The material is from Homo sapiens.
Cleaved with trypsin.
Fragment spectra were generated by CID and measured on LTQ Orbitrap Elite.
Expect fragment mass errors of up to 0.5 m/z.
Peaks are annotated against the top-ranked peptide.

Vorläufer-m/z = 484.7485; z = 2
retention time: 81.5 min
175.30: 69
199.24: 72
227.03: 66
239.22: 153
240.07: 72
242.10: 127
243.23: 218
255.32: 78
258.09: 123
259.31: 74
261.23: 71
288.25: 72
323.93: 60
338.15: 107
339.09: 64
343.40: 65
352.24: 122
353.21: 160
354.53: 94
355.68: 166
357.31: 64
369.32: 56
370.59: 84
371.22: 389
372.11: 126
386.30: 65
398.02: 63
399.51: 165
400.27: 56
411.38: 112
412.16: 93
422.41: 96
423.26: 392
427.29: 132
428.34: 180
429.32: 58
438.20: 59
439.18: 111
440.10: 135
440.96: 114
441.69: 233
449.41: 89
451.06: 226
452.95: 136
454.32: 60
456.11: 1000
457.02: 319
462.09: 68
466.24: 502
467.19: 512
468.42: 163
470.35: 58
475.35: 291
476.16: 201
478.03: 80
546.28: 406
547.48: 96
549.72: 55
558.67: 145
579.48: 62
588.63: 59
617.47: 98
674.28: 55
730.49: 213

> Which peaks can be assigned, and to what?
[(239.22, "y(2)"), (243.23, "b(2)-H2O"), (261.23, "b(2)"), (352.24, "y(3)"), (423.26, "y(4)"), (546.28, "b(5)"), (547.48, "b(5) isotope"), (617.47, "b(6)"), (730.49, "b(7)")]

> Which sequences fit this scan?
FLPGMAIGY, 0.90